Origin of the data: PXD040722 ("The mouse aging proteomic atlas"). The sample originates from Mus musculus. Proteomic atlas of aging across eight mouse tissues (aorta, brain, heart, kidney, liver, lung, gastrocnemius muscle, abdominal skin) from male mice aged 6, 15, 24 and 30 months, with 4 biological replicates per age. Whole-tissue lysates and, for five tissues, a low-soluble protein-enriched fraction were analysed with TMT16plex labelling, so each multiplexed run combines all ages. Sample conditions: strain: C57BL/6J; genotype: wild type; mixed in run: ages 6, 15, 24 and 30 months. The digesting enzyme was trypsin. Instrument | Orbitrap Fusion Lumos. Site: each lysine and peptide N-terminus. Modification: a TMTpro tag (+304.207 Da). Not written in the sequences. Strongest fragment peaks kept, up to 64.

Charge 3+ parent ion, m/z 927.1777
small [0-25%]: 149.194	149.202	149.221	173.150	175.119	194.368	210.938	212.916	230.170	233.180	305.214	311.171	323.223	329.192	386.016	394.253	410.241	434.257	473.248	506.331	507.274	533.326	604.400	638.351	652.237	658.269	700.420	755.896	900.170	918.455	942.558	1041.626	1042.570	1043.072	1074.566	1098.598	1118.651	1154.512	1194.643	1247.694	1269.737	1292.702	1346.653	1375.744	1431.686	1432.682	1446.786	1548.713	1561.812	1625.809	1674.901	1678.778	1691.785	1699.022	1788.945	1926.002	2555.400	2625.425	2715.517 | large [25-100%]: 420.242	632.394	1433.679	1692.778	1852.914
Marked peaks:
175.119  y1
755.896  y10^2+
1625.809  y11
1074.566  y16^2+
434.257  b1
533.326  b2
632.394  b3
942.558  b6
1041.626  b7
1269.737  b9
1118.651  y7-CH4SO
1247.694  y8-CH4SO
1375.744  y9-CH4SO
1446.786  y10-CH4SO
1561.812  y11-CH4SO
1674.901  y12-CH4SO
1042.570  y16-CH4SO^2+
604.400  a3
311.171  int(PVN)
410.241  int(VPVN)
638.351  int(PVNVLD)
305.214  whole tag
1043.072  y16-CH4SO^2+ isotope
Plausible peptides:
#1 EVVPVNVLDAQEEM[+15.9949]KEVAR | 0.90
Molecular formula: C108[13C]14H205N27[15N]4O39S
Calculated monoisotopic mass: 2778.5083 Da
Precursor error: +1.1 ppm
Matched intensity: 33%
Backbone bonds with an ion: 8 of 18
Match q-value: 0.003
Protein: Bifunctional glutamate/proline--tRNA ligase (Eprs1, Q8CGC7)
Taxon: Mus musculus
Precursor neutral mass: 2778.511 Da